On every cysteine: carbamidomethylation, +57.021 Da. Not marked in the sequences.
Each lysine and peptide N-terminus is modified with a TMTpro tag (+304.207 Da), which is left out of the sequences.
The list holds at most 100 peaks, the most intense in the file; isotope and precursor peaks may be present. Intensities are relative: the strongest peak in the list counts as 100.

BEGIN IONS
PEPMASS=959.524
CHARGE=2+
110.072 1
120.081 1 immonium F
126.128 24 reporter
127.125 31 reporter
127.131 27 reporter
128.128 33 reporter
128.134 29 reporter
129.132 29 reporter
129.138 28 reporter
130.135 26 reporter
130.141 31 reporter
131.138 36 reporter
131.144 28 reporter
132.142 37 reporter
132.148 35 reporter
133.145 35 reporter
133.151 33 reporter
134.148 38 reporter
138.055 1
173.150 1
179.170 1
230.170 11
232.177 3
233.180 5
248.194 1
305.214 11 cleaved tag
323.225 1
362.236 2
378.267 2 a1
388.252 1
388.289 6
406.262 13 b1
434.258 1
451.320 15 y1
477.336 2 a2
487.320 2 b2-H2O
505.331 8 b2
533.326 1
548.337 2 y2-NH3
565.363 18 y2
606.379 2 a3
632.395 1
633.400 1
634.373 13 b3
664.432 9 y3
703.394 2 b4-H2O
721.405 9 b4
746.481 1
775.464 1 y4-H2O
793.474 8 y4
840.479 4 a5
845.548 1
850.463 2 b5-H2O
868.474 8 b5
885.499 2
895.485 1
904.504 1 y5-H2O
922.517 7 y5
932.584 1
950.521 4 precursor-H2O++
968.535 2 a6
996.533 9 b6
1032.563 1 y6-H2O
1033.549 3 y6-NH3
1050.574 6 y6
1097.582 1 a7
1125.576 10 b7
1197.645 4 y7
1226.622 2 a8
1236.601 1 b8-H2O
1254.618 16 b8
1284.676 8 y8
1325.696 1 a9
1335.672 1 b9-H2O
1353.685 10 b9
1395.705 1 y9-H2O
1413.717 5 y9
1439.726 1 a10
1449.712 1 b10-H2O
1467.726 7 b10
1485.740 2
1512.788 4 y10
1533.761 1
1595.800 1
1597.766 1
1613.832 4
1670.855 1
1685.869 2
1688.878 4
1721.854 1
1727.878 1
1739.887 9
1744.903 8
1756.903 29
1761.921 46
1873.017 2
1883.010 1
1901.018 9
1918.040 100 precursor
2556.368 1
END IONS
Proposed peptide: TVESFQEEVNK
Reliability: very high, 99%
Lower-ranked matches: -
Molecular formula: C72[13C]14H138N16[15N]4O28
Monoisotopic mass: 1917.0341 Da
Explained intensity: 83%
Protein: BRISC complex subunit Abraxas 2 (ABRAXAS2, A0A9F2WEV2)
Residues: 233-243
Taxon: Python bivittatus
Residues whose order the peaks leave open: none

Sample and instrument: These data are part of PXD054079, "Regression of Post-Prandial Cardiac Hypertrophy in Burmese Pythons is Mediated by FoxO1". organism=Python bivittatus. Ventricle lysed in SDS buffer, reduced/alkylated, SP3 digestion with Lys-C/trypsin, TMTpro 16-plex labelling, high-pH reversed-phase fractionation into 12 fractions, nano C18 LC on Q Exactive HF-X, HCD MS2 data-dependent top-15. Conditions of this sample: material: heart ventricle tissue; mixed: pooled feeding timepoints (TMT multiplex). The proteins underwent trypsin digestion. Data were collected on Q Exactive HF-X. Fragment peaks have been charge-reduced to 1+ wherever their charge could be determined.